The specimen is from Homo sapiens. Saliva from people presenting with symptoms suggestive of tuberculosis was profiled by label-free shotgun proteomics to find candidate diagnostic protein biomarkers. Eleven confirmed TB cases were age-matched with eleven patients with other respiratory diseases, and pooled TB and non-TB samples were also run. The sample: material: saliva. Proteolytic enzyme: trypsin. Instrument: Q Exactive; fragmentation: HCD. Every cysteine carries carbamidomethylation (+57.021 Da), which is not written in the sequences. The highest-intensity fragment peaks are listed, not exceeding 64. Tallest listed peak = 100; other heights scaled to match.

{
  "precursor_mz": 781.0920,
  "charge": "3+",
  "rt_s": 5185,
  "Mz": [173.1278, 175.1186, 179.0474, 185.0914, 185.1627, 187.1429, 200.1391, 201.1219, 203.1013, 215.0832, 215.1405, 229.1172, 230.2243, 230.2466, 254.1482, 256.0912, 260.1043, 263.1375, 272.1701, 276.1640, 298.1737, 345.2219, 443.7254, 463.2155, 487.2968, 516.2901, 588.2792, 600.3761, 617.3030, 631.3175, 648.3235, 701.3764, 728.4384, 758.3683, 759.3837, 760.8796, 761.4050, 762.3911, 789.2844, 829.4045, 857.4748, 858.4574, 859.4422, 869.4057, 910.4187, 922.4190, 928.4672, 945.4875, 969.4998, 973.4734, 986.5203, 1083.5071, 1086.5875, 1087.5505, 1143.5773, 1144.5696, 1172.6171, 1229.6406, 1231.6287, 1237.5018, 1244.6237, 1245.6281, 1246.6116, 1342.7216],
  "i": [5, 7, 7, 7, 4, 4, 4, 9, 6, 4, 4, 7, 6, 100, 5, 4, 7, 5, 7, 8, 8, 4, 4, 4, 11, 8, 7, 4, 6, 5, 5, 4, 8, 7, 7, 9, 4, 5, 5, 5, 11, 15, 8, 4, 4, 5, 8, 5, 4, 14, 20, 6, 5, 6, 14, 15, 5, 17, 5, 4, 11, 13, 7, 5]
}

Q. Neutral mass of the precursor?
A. 2340.254 Da, i.e. (m/z − 1.00728) × 3.

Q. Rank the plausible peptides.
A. MQLSQIQGLIGSVEEQLAQLR
Confidence: firm, 99%

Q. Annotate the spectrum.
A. 175.1186 is y1; 487.2968 is y4; 600.3761 is y5; 728.4384 is y6; 857.4748 is y7; 986.5203 is y8; 1172.6171 is y10; 1229.6406 is y11; 1342.7216 is y12; 260.1043 is b2; 588.2792 is b5; 969.4998 is y8-17; 869.4057 is b8-17

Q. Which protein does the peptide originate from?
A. Keratin, type I cytoskeletal 16 (KRT16, P08779), residues 370 to 390.

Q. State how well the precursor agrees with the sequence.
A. m/z calculated: 781.0897. Resulting error: +3.0 ppm.

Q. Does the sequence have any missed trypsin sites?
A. Count: 0.